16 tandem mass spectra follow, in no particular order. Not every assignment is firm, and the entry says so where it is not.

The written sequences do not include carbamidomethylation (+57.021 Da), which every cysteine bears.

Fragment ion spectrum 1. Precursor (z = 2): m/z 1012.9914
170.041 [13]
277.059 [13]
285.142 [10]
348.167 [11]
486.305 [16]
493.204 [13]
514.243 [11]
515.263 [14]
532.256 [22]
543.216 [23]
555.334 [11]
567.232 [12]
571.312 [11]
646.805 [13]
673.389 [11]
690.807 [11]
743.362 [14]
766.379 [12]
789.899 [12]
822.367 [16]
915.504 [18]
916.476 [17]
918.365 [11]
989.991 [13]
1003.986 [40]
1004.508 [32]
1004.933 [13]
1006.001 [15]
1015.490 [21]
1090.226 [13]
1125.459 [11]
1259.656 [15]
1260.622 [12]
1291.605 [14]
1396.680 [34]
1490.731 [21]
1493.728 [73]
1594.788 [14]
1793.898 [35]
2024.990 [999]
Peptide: TESLTPHCALENWPLTR, probability 0.90
Explained intensity: 72%; Protein: Somatomedin-B and thrombospondin type-1 domain-containing protein (SBSPON, Q8IVN8); Position in protein: 174-190
Fragment matches:
486.305	y4
514.243	b5-H2O
532.256	b5
766.379	b7
1003.986	prec-H2O++
1396.680	y11
1493.728	y12
1594.788	y13
2024.990	prec

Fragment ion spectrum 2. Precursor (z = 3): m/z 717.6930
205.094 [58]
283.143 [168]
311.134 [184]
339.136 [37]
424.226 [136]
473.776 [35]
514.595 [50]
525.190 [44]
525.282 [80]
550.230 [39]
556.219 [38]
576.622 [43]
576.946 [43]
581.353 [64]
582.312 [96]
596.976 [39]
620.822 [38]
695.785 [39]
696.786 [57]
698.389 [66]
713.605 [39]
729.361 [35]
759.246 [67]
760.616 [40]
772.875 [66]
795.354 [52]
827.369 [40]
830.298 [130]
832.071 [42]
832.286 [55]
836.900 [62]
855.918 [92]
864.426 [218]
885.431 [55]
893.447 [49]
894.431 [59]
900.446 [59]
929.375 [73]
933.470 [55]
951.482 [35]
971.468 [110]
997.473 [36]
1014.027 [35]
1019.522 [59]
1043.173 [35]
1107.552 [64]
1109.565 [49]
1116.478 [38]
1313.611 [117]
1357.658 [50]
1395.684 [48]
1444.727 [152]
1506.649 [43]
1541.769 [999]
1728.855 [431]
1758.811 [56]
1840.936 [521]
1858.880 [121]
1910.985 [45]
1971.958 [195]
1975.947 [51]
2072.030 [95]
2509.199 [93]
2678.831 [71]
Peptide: YFLWPLQHGTLHFCGFK, probability 0.90
Explained intensity: 45%; Protein: Ribosyldihydronicotinamide dehydrogenase [quinone] (NQO2, P16083); Position in protein: 167-183
Fragment matches:
283.143	a2
311.134	b2
424.226	b3
525.282	int WPLQ
576.622	y14+++
795.354	y6
855.918	y14-NH3++
864.426	y14++
1313.611	y11-H2O
1444.727	y12
1541.769	y13
1840.936	y15

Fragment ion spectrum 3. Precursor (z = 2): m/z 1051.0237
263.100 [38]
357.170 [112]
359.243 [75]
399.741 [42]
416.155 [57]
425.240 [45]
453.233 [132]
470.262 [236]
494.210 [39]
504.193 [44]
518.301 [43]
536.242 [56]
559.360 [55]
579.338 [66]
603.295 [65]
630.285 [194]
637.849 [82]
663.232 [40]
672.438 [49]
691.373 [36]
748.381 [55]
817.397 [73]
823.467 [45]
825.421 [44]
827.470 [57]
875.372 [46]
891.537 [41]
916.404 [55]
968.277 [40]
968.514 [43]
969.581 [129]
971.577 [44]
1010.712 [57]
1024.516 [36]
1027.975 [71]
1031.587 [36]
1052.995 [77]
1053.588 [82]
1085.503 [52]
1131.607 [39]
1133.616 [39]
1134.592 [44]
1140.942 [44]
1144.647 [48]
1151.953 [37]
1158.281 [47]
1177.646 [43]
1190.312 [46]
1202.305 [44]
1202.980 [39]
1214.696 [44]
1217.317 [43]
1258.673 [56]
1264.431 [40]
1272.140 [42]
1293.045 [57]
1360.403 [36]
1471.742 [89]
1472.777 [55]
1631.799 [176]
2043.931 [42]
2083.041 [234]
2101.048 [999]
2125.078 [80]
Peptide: QEVICPCASSPEALTVAIR, probability 0.90
Explained intensity: 43%; Protein: Disco-interacting protein 2 homolog C (DIP2C, Q9Y2E4); Position in protein: 645-663
Fragment matches:
359.243	y3
453.233	b4-NH3
470.262	b4
559.360	y5
630.285	b5
672.438	y6
969.581	y9
1214.696	y12
1471.742	y14
1631.799	y15
2101.048	prec

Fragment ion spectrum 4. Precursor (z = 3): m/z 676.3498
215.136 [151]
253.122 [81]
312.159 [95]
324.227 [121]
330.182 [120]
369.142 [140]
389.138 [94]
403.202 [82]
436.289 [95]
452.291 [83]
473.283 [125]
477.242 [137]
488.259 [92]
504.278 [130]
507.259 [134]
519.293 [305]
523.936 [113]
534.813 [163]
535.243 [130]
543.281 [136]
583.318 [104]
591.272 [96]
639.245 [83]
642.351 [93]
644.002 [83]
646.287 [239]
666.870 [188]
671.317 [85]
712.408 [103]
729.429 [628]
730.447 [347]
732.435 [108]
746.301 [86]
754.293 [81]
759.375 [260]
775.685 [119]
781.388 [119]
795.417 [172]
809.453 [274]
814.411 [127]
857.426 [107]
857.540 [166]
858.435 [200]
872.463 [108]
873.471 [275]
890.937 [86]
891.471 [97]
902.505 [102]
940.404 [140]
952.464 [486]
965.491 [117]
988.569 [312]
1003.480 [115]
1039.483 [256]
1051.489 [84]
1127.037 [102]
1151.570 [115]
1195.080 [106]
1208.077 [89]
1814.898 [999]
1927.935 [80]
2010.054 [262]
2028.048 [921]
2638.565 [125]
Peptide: VITSHWAEDMKPLLQMK, probability 0.90
Explained intensity: 28%; Protein: Probable ATP-dependent RNA helicase DDX60 (DDX60, Q8IY21); Position in protein: 332-348
Fragment matches:
324.227	int PLL
519.293	y4
712.408	y6-NH3
729.429	y6
795.417	b7
857.426	y14++
857.540	y7
988.569	y8
1039.483	b9
1814.898	y15

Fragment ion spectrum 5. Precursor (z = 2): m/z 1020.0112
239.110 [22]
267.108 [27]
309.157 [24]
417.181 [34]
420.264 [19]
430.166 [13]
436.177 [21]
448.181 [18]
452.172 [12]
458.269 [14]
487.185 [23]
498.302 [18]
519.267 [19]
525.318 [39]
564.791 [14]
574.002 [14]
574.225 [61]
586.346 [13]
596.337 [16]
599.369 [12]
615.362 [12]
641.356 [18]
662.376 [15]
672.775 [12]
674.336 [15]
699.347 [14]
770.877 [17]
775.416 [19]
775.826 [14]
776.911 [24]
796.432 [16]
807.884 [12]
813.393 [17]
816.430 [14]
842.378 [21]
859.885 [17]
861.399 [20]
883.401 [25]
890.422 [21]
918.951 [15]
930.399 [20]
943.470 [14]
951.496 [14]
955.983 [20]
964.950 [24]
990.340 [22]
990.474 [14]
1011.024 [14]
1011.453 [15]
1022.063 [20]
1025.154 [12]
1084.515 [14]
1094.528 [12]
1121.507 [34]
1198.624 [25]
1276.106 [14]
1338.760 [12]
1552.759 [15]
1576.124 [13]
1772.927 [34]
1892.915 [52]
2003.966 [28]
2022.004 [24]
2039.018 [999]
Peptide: HEYGSPGILEFFHHQLK, probability 0.99
Explained intensity: 62%
Fragment matches:
239.110	a2
267.108	b2
430.166	b3
487.185	b4
525.318	y4
574.225	b5
662.376	y5
776.911	y13++
796.432	y14-H2O++
890.422	b15++
951.496	y16++
1011.024	prec-H2O++
1198.624	y9
1772.927	y15
1892.915	b16
2039.018	prec

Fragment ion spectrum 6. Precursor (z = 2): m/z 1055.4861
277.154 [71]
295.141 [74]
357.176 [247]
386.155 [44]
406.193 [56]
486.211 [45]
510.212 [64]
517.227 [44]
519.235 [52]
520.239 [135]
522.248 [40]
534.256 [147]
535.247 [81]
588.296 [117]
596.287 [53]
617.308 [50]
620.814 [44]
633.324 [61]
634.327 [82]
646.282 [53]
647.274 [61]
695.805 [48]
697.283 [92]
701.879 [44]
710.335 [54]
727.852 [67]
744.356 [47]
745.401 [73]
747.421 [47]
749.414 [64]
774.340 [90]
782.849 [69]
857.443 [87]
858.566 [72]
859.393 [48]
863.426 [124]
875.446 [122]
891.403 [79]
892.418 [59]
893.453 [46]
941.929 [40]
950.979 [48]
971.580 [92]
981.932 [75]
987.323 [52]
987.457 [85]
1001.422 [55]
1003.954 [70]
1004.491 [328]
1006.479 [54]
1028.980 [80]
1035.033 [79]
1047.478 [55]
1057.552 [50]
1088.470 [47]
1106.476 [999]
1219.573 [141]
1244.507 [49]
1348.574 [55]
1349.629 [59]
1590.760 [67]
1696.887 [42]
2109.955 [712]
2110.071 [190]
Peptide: VEQYLEELPDTEQSGMNK, probability 0.90
Explained intensity: 46%; Protein: DENN domain-containing protein 2B (DENND2B, P78524); Position in protein: 1104-1121
Fragment matches:
357.176	b3
520.239	b4
534.256	int EQYL
633.324	b5
647.274	y6-NH3
744.356	b6-H2O
891.403	b7
987.457	b8-NH3
1004.491	b8
1088.470	y10-H2O
1106.476	y10
2109.955	prec

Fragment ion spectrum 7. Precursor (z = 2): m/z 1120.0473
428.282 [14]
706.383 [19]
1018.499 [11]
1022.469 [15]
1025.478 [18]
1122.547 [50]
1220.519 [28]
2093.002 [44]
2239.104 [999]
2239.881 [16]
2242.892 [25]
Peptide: TCRPEGHPPQPEAPQEPALK, probability 0.60
Fragment matches:
428.282	y4
2093.002	b19
2239.104	prec

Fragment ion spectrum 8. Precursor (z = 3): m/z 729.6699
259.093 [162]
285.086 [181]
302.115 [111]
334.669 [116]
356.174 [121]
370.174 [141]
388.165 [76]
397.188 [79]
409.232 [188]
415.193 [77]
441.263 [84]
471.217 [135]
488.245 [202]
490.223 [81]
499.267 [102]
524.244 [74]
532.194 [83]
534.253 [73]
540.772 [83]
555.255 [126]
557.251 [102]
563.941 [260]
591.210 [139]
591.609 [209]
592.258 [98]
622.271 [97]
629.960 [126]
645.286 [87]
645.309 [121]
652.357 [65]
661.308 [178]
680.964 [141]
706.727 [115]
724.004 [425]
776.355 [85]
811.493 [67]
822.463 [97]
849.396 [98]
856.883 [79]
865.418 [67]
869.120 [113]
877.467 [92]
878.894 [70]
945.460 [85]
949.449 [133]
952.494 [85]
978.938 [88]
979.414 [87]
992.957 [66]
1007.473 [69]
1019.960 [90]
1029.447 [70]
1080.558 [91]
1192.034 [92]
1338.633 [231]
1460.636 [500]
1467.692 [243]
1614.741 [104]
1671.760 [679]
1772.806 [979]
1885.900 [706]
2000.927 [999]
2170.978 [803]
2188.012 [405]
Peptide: WDLTGFEEEEEAVKDHPR, probability 0.99
Explained intensity: 49%; Protein: Anoctamin-1 (ANO1, Q5XXA6); Position in protein: 438-455
Fragment matches:
259.093	int EE
302.115	b2
397.188	b3-H2O
409.232	y3
415.193	b3
540.772	y9++
555.255	b5-H2O
591.609	y15+++
652.357	y5
661.308	y11-NH3++
724.004	prec-NH3+++
822.463	y7
1080.558	y9
1338.633	y11
1467.692	y12
1614.741	y13
1671.760	y14
1772.806	y15
1885.900	y16
2000.927	y17

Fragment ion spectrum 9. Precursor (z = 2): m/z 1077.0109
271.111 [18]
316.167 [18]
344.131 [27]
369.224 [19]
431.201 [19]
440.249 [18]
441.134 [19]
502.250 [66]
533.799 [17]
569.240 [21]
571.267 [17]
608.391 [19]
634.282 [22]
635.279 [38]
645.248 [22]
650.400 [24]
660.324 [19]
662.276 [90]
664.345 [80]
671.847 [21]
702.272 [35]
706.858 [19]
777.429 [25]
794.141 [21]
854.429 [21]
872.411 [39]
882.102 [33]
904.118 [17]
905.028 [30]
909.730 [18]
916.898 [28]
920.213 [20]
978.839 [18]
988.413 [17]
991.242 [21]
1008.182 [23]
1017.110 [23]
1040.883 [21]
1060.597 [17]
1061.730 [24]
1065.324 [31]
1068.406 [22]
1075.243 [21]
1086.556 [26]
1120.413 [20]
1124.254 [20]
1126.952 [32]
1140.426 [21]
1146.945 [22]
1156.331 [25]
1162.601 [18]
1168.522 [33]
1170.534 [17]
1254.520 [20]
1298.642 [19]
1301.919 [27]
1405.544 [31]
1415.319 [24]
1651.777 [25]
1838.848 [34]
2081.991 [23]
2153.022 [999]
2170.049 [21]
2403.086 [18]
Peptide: APFWCPILACCIPAFSSR, probability 0.90
Explained intensity: 54%; Protein: Rho guanine nucleotide exchange factor 10-like protein (ARHGEF10L, Q9HCE6); Position in protein: 776-793
Fragment matches:
316.167	b3
502.250	b4
634.282	a5
662.276	b5
664.345	y6
777.429	y7
872.411	b7
1168.522	y10
1651.777	y14
2081.991	y17
2153.022	prec

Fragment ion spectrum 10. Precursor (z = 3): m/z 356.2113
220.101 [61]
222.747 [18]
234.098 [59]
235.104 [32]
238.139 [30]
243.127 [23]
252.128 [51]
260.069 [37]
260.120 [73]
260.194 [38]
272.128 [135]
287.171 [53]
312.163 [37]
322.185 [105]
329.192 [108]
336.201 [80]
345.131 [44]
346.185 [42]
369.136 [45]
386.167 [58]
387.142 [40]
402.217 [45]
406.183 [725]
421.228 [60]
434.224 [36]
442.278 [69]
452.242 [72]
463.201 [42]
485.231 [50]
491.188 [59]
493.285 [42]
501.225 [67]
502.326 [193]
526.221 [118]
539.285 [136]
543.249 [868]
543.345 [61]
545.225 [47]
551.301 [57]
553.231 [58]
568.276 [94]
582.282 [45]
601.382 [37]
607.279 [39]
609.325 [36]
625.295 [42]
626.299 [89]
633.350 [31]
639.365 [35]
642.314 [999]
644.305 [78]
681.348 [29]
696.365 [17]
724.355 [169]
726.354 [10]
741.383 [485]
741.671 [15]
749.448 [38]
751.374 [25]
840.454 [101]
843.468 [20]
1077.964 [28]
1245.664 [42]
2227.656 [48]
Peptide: LIVVVHACR, probability 0.99
Explained intensity: 56%; Protein: Extended synaptotagmin-2 (ESYT2, A0FGR8); Position in protein: 803-811
Fragment matches:
272.128	y4++
369.136	int HAC
406.183	y3
526.221	y4-NH3
543.249	y4
625.295	y5-NH3
642.314	y5
724.355	y6-NH3
741.383	y6
840.454	y7

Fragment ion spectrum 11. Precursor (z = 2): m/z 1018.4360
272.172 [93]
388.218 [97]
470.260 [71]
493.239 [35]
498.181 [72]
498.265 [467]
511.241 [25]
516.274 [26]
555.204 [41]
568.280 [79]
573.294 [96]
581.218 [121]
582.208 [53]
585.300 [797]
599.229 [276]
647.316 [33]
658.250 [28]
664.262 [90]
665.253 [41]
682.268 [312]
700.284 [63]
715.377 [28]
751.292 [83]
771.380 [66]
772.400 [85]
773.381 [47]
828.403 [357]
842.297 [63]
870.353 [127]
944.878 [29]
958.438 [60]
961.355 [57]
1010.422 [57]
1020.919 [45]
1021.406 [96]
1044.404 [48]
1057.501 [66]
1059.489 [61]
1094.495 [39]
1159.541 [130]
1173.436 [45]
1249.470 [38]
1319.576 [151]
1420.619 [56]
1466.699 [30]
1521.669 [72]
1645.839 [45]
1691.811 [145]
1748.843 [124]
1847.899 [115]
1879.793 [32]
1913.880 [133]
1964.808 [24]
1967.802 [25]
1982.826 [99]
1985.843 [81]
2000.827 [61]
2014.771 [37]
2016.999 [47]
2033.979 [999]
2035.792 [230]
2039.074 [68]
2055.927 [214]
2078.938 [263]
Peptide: QEEQTTCTTEGWSPEPR, probability 0.99
Explained intensity: 36%; Protein: Coagulation factor XIII B chain (F13B, P05160); Position in protein: 70-86
Fragment matches:
272.172	y2
498.181	b4-NH3
498.265	y4
568.280	y5-NH3
585.300	y5
599.229	b5-NH3
700.284	b6-NH3
771.380	y6
828.403	y7
961.355	b8-NH3
1159.541	y10
1319.576	y11
1420.619	y12
1521.669	y13

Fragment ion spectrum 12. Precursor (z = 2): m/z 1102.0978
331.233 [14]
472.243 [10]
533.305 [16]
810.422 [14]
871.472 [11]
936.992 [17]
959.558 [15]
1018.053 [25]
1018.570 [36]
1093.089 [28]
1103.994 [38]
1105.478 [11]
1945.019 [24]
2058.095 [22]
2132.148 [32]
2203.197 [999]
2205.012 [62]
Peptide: APPPVAYNPIHSPSYPLAALK, probability 0.90
Explained intensity: 85%; Protein: Synaptopodin-2 (SYNPO2, Q9UMS6); Position in protein: 919-939
Fragment matches:
331.233	y3
533.305	b6
810.422	b8
871.472	y16++
936.992	b18++
959.558	y9
1018.053	y19++
1093.089	prec-H2O++
2132.148	y20
2203.197	prec

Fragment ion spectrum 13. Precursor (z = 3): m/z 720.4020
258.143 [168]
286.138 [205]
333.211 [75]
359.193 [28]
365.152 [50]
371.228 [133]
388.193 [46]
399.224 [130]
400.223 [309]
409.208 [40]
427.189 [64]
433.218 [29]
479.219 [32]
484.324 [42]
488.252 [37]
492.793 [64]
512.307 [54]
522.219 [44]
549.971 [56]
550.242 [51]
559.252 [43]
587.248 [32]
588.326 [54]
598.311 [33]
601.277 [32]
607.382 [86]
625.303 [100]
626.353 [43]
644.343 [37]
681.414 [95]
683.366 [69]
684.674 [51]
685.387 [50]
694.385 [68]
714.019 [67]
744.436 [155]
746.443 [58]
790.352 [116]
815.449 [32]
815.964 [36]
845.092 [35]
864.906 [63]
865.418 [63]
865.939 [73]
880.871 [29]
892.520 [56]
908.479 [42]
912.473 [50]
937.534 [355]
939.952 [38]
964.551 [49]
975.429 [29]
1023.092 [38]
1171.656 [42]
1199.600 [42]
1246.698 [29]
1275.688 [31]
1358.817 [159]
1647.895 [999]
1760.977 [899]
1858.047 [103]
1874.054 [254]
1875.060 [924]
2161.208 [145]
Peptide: DGIILCEFINKLQPGSVKK, probability 0.90
Explained intensity: 47%; Protein: Calponin-1 (CNN1, P51911); Position in protein: 56-74
Fragment matches:
258.143	a3
286.138	b3
371.228	a4
399.224	b4
512.307	b5
744.436	y13++
815.449	y14-H2O++
937.534	y16++
1358.817	y12
1647.895	y14
1760.977	y15
1874.054	y16

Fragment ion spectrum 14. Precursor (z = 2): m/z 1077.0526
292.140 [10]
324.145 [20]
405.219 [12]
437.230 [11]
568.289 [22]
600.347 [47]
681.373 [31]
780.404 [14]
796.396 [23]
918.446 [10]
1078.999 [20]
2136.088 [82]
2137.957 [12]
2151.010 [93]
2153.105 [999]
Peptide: HWIASGQTLLQASQQDLEK, probability 0.60
Fragment matches:
324.145	b2
437.230	b3
918.446	y8
2153.105	prec

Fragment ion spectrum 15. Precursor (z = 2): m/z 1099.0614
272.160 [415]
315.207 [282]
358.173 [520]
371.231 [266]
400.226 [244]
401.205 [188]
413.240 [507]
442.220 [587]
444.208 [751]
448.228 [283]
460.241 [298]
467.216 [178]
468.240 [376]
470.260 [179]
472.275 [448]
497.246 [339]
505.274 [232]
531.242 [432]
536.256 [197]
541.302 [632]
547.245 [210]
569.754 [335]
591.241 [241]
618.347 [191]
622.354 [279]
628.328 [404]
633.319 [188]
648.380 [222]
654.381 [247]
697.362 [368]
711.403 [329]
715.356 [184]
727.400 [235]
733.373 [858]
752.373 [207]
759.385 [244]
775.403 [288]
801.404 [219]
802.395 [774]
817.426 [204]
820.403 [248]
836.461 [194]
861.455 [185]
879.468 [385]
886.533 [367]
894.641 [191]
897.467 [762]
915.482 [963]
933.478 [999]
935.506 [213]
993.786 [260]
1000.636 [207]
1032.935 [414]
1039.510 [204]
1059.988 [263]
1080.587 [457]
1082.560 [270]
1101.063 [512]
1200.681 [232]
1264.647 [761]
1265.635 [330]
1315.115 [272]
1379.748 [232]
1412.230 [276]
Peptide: SALVTSSSSLPSFPSTLSWSR, probability 0.90
Explained intensity: 32%; Protein: ARF GTPase-activating protein GIT2 (GIT2, Q14161); Position in protein: 551-571
Fragment matches:
272.160	b3
371.231	b4
448.228	y3
472.275	b5
541.302	b6-H2O
628.328	b7-H2O
715.356	b8-H2O
733.373	b8
802.395	b9-H2O
820.403	b9
915.482	b10-H2O
933.478	b10
1264.647	b13

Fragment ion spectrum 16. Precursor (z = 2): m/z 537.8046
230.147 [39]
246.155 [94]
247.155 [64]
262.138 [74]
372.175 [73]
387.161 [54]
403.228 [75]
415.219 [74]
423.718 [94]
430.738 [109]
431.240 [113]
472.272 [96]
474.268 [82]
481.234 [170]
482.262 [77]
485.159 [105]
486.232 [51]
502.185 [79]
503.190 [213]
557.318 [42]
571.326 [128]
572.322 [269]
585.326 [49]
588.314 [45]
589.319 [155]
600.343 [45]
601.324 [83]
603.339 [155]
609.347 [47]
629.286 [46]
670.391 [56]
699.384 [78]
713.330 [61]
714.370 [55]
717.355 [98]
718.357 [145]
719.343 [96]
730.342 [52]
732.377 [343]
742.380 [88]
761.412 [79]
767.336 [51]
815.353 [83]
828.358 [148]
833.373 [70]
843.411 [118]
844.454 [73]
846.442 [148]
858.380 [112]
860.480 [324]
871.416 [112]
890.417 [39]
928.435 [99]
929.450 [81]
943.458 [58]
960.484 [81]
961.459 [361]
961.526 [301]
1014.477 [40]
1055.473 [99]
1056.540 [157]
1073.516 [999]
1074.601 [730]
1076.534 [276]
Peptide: LTKEEIVDK, probability 0.99
Explained intensity: 29%; Protein: Calumenin (CALU, O43852); Position in protein: 285-293
Fragment matches:
262.138	y2
430.738	y7++
431.240	y7++ isotope
472.272	b4
585.326	y5-H2O
601.324	b5
603.339	y5
714.370	y6-H2O
732.377	y6
860.480	y7
961.526	y8
1074.601	prec

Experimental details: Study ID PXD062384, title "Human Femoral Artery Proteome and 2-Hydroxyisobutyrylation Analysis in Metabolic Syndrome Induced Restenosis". The sample was sourced from Homo sapiens. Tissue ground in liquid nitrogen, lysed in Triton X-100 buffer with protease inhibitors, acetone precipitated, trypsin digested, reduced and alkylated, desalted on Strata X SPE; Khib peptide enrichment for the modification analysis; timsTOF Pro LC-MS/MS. The proteins had been digested by trypsin. Instrument: timsTOF Pro. Charge deconvolution was applied to those fragments whose charge was readable.